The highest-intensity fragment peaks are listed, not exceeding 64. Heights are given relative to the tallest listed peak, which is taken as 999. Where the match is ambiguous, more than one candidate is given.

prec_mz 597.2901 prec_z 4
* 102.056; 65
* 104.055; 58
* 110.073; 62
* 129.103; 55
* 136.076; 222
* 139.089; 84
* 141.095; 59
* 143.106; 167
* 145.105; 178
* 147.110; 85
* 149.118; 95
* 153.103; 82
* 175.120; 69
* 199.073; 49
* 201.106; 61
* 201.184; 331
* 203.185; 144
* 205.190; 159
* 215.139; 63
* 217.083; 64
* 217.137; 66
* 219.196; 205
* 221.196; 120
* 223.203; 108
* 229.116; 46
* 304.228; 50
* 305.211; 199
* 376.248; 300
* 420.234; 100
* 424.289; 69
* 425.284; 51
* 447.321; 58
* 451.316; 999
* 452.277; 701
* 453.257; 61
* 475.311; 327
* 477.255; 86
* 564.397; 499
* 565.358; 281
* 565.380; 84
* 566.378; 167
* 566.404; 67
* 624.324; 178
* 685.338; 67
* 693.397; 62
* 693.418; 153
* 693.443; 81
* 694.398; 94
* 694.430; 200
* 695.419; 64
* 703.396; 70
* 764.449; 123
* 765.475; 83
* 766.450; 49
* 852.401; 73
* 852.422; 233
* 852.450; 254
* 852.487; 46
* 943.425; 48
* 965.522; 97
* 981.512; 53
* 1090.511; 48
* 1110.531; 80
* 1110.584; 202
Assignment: (itraq8)-AVPMIEGYMFEEHEMIR (0.90)
Formula: C99[13C]7H164N25[15N]O30S3; Calculated monoisotopic mass: 2385.1474 Da; Precursor error: -6.7 ppm; Explained intensity: 18%; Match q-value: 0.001; Order taken from the database: P3-M4, I5-M9, H13-I16
Explained peaks:
mz,ion
102.056,imm E
104.055,imm M
110.073,imm H
136.076,imm Y
175.120,y1
229.116,y5^3
305.211,intact tag
376.248,b1
447.321,a2
475.311,b2
685.338,y5
703.396,b4
943.425,y7
1090.511,y8

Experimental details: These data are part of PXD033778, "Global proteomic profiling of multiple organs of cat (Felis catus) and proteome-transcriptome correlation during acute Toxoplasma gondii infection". Sample: Felis catus. Peptides were generated by digestion with trypsin. Instrument of acquisition: TripleTOF 5600.